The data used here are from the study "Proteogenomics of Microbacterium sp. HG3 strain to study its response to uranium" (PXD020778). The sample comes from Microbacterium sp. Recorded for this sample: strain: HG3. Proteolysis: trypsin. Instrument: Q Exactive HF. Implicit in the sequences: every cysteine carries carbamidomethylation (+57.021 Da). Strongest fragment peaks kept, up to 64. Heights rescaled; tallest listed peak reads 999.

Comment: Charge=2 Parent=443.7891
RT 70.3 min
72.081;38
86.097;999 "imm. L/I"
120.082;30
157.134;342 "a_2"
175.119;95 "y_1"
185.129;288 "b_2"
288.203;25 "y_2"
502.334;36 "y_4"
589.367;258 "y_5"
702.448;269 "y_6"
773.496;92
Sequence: LALSTLLR (confidence 99%)
Precursor error: -1.2 ppm
Backbone bonds with an ion: 5 of 7
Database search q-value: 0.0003
From protein: Valine--tRNA ligase (valS, A0AAD3X5E4)
Residues: 747-754
Precursor neutral mass: 885.564 Da
Order not fixed by the main ion series: L1-A2, T5-L6